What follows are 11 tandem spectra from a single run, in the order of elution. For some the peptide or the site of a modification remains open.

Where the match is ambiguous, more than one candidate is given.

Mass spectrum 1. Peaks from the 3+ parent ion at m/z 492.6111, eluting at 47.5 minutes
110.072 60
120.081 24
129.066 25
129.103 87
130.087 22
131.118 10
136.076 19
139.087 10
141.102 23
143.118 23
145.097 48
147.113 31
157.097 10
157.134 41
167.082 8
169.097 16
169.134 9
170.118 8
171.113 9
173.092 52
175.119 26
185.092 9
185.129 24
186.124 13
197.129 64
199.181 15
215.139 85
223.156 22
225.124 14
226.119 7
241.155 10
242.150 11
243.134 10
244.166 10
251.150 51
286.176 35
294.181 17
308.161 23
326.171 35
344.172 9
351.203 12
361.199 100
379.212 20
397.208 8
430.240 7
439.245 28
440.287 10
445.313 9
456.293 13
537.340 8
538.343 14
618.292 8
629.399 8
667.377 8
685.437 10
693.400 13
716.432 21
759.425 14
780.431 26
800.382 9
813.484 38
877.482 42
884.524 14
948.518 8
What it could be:
#1 EITALAPSTM[Oxidation]K[Carbamidomethyl]IK (75%)
#2 something unlisted (25%)
Ions assigned: 147.113 y(1), 445.313 y(3), 693.400 y(5), 780.431 y(6), 877.482 y(7), 439.245 y(7)^2+, 948.518 y(8), 243.134 b(2), 129.103 y(1)-H2O, 130.087 y(1)-NH3, 629.399 y(5)-CH4SO, 716.432 y(6)-CH4SO, 813.484 y(7)-CH4SO, 430.240 y(7)-H2O^2+, 884.524 y(8)-CH4SO, 225.124 b(2)-H2O, 326.171 b(3)-H2O, 397.208 b(4)-H2O, 215.139 a(2), 286.176 int(ITA), 618.292 int(PSTM[Oxidation]K[Carbamidomethyl])

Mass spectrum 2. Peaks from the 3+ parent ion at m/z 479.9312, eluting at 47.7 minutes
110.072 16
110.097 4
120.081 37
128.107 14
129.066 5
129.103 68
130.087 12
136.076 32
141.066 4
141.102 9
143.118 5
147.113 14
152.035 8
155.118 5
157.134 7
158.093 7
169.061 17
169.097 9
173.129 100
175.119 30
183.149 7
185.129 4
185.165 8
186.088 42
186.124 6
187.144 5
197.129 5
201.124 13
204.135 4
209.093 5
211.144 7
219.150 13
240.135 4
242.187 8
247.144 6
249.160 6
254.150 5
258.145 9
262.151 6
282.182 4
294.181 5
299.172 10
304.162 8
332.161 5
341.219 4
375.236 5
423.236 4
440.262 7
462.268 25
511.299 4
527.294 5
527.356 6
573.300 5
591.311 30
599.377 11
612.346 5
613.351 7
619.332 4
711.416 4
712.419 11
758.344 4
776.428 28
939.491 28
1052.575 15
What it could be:
#1 TVGQLYK[Carbamidomethyl]ESLSR (90%)
Matched intensity: 48% | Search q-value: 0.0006 | Protein's organism: Mus musculus
Ions assigned: 175.119 y(1), 262.151 y(2), 375.236 y(3), 462.268 y(4), 591.311 y(5), 776.428 y(6), 939.491 y(7), 1052.575 y(8), 619.332 y(10)^2+, 201.124 b(2), 258.145 b(3), 158.093 y(1)-NH3, 573.300 y(5)-H2O, 240.135 b(3)-H2O, 173.129 a(2), 186.088 int(GQ), 299.172 int(GQL), 136.076 Y immonium

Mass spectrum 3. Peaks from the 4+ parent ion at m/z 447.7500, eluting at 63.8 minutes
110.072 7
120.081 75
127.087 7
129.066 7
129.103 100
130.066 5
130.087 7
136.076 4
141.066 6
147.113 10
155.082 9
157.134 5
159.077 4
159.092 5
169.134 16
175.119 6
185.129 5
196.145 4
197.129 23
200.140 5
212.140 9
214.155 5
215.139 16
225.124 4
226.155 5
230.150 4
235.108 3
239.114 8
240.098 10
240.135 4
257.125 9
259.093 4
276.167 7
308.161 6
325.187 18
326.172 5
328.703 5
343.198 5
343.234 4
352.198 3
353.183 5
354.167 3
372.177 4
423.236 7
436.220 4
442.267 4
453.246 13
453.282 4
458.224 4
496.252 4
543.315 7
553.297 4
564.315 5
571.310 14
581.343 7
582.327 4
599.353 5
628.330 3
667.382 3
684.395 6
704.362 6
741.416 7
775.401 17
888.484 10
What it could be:
#1 IAKEEIFGPVQQIM[Carbamidomethyl]K (60%)
#2 something unlisted (40%)
Ions assigned: 147.113 y(1), 185.129 b(2), 442.267 b(4), 571.310 b(5), 684.395 b(6), 888.484 b(8), 129.103 y(1)-H2O, 130.087 y(1)-NH3, 553.297 b(5)-H2O, 157.134 a(2), 543.315 a(5), 325.187 int(PVQ), 354.167 int(EEI-H2O), 372.177 int(EEI), 453.246 int(PVQQ), 458.224 int(AKEE), 120.081 F immonium

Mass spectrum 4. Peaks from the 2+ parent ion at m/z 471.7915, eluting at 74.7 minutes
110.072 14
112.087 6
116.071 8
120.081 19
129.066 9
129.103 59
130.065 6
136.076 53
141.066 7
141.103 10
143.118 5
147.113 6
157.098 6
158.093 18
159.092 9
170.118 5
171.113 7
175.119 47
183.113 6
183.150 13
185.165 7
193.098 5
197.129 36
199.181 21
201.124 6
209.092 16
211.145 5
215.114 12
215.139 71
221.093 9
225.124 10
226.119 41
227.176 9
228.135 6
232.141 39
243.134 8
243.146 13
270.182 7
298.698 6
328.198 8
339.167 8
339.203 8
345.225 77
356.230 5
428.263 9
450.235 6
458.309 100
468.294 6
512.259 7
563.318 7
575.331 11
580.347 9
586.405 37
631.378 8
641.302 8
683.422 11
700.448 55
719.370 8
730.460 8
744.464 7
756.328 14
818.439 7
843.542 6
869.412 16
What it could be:
#1 ELNKLLGR (99%)
Matched intensity: 54% | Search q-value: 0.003
Ions assigned: 175.119 y(1), 232.141 y(2), 345.225 y(3), 458.309 y(4), 586.405 y(5), 700.448 y(6), 243.134 b(2), 158.093 y(1)-NH3, 215.114 y(2)-NH3, 328.198 y(3)-NH3, 683.422 y(6)-NH3, 225.124 b(2)-H2O, 339.167 b(3)-H2O, 580.347 b(5)-H2O, 215.139 a(2), 143.118 int(LG-CO), 171.113 int(LG), 199.181 int(LL-CO), 227.176 int(LL), 228.135 int(LN), 243.146 int(NK), 356.230 int(LNK), 112.087 R-NH3 immonium

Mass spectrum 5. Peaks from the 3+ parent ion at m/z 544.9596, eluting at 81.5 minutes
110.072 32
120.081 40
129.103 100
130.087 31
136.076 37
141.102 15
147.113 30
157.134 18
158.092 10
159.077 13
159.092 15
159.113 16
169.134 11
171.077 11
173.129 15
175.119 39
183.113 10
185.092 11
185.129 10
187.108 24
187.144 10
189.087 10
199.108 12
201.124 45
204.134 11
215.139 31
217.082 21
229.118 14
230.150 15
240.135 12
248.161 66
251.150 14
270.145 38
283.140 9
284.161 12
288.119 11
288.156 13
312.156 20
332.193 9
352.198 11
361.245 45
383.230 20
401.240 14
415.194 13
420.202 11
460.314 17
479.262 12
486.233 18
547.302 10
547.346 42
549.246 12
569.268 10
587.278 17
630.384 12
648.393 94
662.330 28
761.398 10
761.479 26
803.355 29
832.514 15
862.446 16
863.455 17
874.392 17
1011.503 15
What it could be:
#1 VTVTVFQKEESHTK (40%)
#2 SPLGPSPEPHLTFPR as its M+1 isotope (15%)
#3 something unlisted (45%)
Ions assigned for the first candidate: 147.113 y(1), 248.161 y(2), 201.124 b(2), 401.240 b(4), 129.103 y(1)-H2O, 130.087 y(1)-NH3, 230.150 y(2)-H2O, 183.113 b(2)-H2O, 383.230 b(4)-H2O, 173.129 a(2), 110.072 H immonium, 120.081 F immonium

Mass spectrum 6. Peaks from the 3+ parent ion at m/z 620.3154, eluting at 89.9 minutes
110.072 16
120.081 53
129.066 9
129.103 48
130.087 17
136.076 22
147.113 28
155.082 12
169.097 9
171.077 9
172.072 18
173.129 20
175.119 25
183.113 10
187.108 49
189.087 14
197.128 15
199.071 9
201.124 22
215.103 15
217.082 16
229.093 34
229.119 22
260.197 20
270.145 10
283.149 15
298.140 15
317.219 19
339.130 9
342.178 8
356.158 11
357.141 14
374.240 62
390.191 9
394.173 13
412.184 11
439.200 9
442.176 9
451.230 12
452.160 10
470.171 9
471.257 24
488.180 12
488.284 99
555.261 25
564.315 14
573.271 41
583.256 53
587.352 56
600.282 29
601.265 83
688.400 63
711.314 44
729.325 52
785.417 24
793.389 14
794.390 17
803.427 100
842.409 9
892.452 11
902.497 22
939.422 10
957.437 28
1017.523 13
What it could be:
#1 EGS[Dehydrated]VM[Oxidation]LQVDVDTVNGGLK (50%)
#2 E[Dehydrated]GSVM[Oxidation]LQVDVDTVNGGLK (30%)
#3 something unlisted (20%)
Ions assigned for the first candidate: 147.113 y(1), 260.197 y(2), 317.219 y(3), 374.240 y(4), 488.284 y(5), 587.352 y(6), 688.400 y(7), 803.427 y(8), 902.497 y(9), 1017.523 y(10), 842.409 b(8), 957.437 b(9), 129.103 y(1)-H2O, 130.087 y(1)-NH3, 471.257 y(5)-NH3, 785.417 y(8)-H2O, 939.422 b(9)-H2O, 229.093 int(NGG), 342.178 int(NGGL)

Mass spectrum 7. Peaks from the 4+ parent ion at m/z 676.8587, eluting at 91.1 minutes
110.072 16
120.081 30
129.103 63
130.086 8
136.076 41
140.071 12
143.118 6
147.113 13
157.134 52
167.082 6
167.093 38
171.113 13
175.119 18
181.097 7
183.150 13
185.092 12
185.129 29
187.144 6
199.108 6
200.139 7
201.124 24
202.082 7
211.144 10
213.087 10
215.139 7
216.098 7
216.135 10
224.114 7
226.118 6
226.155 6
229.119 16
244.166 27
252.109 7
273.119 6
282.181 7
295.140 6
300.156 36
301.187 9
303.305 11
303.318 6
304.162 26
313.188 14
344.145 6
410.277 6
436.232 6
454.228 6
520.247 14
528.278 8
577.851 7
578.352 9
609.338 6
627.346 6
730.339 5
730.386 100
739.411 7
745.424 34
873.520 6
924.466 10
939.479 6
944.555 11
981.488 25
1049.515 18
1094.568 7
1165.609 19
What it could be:
#1 ALDLDPSKTNVSGGAIALGH[Carbamidomethyl]PLGGSGSR (40%)
#2 something unlisted (60%)
Ions assigned: 175.119 y(1), 520.247 y(6), 730.386 y(8), 924.466 y(9), 981.488 y(10), 1094.568 y(11), 1165.609 y(12), 185.129 b(2), 300.156 b(3), 528.278 b(10)^2+, 454.228 y(9)-NH3^2+, 157.134 a(2), 202.082 int(SGG), 273.119 int(SGGA), 313.188 int(PSK), 344.145 int(DLD), 436.232 int(ALGH[Carbamidomethyl]), 627.346 int(PSKTNV), 110.072 H immonium

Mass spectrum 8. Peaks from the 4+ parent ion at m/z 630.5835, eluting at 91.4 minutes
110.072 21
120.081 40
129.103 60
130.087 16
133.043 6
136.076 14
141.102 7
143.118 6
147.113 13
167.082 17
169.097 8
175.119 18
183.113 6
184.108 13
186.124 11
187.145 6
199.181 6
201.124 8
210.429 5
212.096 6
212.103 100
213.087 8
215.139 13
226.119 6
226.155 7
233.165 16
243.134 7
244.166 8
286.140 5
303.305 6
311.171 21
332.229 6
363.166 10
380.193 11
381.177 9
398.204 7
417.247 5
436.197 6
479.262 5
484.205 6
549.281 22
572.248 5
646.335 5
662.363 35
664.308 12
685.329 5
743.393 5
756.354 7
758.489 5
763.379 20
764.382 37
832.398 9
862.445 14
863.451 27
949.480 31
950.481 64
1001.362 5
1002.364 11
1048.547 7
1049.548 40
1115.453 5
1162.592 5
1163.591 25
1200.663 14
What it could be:
#1 GKLTGMAFRVPTPN[Deamidated]VSVVDLTC[Carbamidomethyl]R (80%)
#2 GKLTGMAFRVPTPNVSVVDLTC[Carbamidomethyl]R as its M+1 isotope (10%)
Ions assigned for the first candidate: 175.119 y(1), 436.197 y(3), 549.281 y(4), 664.308 y(5), 763.379 y(6), 862.445 y(7), 949.480 y(8), 1048.547 y(9), 186.124 b(2), 169.097 b(2)-NH3, 141.102 b(3)-H2O^2+, 120.081 F immonium, 133.043 C(cam) immonium

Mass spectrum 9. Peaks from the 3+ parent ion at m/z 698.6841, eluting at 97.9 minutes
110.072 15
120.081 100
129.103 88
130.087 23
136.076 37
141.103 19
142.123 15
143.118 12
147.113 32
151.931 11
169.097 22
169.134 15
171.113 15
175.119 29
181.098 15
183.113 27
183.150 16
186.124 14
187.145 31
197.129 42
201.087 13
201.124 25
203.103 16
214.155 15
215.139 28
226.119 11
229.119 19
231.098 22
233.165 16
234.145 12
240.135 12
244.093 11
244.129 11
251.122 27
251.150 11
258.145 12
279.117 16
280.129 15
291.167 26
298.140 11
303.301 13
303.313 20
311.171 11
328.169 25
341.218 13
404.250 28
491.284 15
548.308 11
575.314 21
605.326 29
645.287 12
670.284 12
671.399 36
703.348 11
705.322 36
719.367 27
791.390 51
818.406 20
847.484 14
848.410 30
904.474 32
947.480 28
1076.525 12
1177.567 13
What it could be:
#1 EKGAD[Carbamidomethyl]FLVTEVENGGSLGSK (40%)
#2 [Carbamidomethyl]-EKGADFLVTEVENGGSLGSK (30%)
#3 EK[Carbamidomethyl]GADFLVTEVENGGSLGSK (5%)
#4 something unlisted (25%)
Ions assigned for the first candidate: 147.113 y(1), 234.145 y(2), 291.167 y(3), 404.250 y(4), 491.284 y(5), 548.308 y(6), 605.326 y(7), 719.367 y(8), 848.410 y(9), 947.480 y(10), 1076.525 y(11), 1177.567 y(12), 258.145 b(2), 705.322 b(6), 818.406 b(7), 129.103 y(1)-H2O, 130.087 y(1)-NH3, 240.135 b(2)-H2O, 298.140 b(3)-NH3, 120.081 F immonium

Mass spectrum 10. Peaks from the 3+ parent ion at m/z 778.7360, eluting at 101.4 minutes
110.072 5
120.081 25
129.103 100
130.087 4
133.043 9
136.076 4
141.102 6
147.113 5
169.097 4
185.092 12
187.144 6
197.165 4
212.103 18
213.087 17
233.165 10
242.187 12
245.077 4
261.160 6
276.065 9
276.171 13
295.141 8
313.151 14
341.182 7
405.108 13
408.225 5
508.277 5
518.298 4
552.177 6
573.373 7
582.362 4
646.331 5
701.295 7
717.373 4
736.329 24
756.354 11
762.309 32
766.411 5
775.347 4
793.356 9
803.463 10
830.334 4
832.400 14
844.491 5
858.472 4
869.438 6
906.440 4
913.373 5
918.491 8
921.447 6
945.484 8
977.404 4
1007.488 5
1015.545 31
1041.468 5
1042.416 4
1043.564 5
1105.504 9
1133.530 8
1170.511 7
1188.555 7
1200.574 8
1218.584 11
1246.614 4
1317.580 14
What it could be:
#1 LFTFHADIC[Carbamidomethyl]TLPDTEK[Carbamidomethyl]QIK (70%)
#2 something unlisted (30%)
Ions assigned: 147.113 y(1), 573.373 y(4), 803.463 y(6), 918.491 y(7), 1015.545 y(8), 508.277 y(8)^2+, 261.160 b(2), 646.331 b(5), 717.373 b(6), 832.400 b(7), 945.484 b(8), 129.103 y(1)-H2O, 130.087 y(1)-NH3, 242.187 y(2)-H2O, 1188.555 b(10)-H2O, 233.165 a(2), 756.354 int(PDTEK[Carbamidomethyl]Q), 110.072 H immonium, 120.081 F immonium, 133.043 C(cam) immonium

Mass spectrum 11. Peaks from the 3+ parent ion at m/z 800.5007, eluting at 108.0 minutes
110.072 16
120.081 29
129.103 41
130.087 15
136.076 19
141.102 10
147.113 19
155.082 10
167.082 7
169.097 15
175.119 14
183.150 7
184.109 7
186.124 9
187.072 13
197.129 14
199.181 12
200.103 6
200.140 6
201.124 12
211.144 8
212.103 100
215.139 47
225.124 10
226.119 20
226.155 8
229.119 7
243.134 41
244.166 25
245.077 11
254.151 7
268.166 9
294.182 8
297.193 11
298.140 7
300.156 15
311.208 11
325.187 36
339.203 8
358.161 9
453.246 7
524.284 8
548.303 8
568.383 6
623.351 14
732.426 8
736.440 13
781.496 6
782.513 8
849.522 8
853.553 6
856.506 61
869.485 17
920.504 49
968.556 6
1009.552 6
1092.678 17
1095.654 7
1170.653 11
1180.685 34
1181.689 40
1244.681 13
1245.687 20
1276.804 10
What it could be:
#1 LLGK[Carbamidomethyl]VTIAQGGVLPNIQAVLLPK (20%)
#2 [Carbamidomethyl]-LLGKVTIAQGGVLPNIQAVLLPK (15%)
#3 something unlisted (65%)
Ions assigned for the first candidate: 147.113 y(1), 244.166 y(2), 1092.678 y(10), 568.383 b(5), 782.513 b(7), 853.553 b(8), 1095.654 b(11), 129.103 y(1)-H2O, 130.087 y(1)-NH3, 226.155 b(4)-H2O^2+, 199.181 a(2)

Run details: The sample was obtained from Mus musculus. Sample details: strain: C57BL/6J; material: isolated lung alveolar type 2 cells; genotype: wild type (WT/CreERT). Protein digestion was performed with trypsin. Mass spectrometer Q Exactive HF, fragmentation HCD.